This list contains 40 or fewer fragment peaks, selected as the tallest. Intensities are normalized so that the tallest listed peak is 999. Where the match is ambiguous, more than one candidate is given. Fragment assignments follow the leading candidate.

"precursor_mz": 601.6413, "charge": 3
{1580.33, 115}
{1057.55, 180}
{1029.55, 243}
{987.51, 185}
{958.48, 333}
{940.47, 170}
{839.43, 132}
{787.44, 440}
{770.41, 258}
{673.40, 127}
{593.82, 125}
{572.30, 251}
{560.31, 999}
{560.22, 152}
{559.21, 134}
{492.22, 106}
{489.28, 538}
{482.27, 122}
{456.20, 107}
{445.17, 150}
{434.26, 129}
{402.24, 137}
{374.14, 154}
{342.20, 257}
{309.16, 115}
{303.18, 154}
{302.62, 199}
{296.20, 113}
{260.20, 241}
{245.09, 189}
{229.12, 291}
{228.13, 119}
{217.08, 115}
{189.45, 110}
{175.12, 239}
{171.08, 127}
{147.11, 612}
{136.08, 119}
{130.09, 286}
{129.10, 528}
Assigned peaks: 175.12 y1 +R, 303.18 y2 +Q, 402.24 y3 +V, 489.28 y4 +S, 560.31 y5 +A, 673.40 y6 +I, 787.44 y7 +N, 987.51 y9 +EA, 217.08 b2 +TD, 572.30 b5 +KVQ, 770.41 y7-NH3, 374.14 internal-PM[+15.9949]E, 445.17 internal-PM[+15.9949]EA, 559.21 internal-PM[+15.9949]EAN
Assignment: TDKVQPM[+15.9949]EANIASVQR (99%)
Formula: C74H127N23O27S; Calculated monoisotopic mass: 1801.8992 Da; Explained intensity: 43%; Cleavages seen: 10 of 15; Species: Aspergillus brasiliensis; Precursor neutral mass: 1801.902 Da

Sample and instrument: organism=Aspergillus brasiliensis CBS 101740. Sample conditions: strain: CBS 101740; material: conidia; treatment: untreated control; dose: 0 J/cm2. enzyme=trypsin. Instrument used: Q Exactive HF.